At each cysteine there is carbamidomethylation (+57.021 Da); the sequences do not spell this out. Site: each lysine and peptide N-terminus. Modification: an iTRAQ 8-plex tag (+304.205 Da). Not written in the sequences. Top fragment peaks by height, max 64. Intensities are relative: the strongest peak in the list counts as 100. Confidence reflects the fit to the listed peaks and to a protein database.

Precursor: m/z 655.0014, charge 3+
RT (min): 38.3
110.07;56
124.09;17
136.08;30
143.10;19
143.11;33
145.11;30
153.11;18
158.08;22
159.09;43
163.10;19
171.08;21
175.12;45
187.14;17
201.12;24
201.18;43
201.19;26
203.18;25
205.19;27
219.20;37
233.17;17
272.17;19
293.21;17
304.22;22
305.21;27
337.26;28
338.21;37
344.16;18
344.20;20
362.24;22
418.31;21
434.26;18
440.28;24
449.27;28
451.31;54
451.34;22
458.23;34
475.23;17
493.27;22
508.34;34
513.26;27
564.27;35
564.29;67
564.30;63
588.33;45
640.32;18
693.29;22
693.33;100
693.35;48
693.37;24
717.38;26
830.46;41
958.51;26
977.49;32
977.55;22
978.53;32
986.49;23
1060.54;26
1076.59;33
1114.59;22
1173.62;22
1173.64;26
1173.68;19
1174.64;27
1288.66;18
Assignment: GSDEPPVFLEIHYR, 90%
Error: -16.8 ppm
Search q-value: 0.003
Labelled peaks: 110.07 (imm(H)); 136.08 (imm(Y)); 175.12 (y1); 305.21 (intact tag); 362.24 (b1); 449.27 (b2); 475.23 (y3); 564.29 (b3); 588.33 (y4); 693.33 (b4); 717.38 (y5); 830.46 (y6); 1076.59 (y8); 1173.64 (y9); 1174.64 (y9 iso1)

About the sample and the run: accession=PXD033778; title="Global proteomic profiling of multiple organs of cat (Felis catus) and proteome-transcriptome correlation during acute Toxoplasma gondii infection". Derived from Felis catus. The digest was prepared with trypsin. The mass spectrometer used for acquisition was TripleTOF 5600.